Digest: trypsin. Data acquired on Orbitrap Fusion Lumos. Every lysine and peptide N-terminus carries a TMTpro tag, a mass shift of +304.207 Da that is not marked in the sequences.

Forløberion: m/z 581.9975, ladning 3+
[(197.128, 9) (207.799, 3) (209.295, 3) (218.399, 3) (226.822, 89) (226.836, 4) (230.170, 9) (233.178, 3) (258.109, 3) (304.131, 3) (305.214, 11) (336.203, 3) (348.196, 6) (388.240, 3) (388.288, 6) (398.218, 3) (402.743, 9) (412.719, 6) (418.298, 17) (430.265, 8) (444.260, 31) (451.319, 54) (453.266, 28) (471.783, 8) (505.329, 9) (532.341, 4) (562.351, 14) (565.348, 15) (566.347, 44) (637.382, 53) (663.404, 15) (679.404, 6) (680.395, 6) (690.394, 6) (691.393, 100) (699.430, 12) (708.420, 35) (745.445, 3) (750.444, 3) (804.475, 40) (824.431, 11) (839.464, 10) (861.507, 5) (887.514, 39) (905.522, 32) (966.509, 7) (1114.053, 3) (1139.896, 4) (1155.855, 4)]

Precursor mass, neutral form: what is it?
1742.971 Da, obtained as 3 × (m/z − 1.00728).

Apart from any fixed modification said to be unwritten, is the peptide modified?
The answer is no.

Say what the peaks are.
- 451.32: y1+ +K
- 566.35: y2+ +D
- 637.38: y3+ +A
- 708.42: y4+ +A
- 839.46: y5+ +M
- 418.30: b1+ +L
- 505.33: b2+ +S
- 562.35: b3+ +G
- 691.39: b4+ +E
- 804.48: b5+ +L
- 905.52: b6+ +T
- 887.51: b6-H2O+
- 258.11: AAD internal
- 304.13: TMA internal
- 305.21: cleaved tag

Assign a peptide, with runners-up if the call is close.
LSGELTMAADK 99%

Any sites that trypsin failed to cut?
None.

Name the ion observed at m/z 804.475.
m/z 804.475 is labelled b5+, which refers to the first 5 residues (LSGEL), charge 1+.

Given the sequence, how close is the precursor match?
The error is -1.5 ppm, given a calculated m/z of 581.9984.